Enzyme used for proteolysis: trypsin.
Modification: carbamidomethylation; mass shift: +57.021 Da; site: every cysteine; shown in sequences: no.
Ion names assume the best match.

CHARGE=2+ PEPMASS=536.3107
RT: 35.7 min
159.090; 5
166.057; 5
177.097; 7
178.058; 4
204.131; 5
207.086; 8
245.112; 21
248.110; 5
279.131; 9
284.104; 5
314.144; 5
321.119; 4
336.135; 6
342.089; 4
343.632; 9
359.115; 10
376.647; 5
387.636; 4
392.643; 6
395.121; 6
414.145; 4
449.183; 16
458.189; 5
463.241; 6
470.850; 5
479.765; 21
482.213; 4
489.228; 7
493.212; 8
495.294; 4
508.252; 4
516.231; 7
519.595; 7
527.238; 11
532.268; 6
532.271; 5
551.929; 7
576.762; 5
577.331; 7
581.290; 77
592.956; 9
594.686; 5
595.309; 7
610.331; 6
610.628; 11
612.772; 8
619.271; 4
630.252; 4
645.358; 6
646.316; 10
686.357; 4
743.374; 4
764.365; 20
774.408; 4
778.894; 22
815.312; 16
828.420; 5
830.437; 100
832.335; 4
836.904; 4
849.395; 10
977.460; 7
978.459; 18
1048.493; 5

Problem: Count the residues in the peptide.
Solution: The peptide is 9 residues long.

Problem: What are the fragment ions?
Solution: 532.271 [y4+], 645.358 [y5+ +I], 830.437 [y7+ +GQ], 479.765 [y8++ +K]

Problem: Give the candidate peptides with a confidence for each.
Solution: LKGQIEEVR
Match confidence: probable, 95%
Also possible: none found

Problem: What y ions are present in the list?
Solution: y4, y5, y7 and y8.

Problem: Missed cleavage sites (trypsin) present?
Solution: Missed cleavages: 1; C-terminal to K2.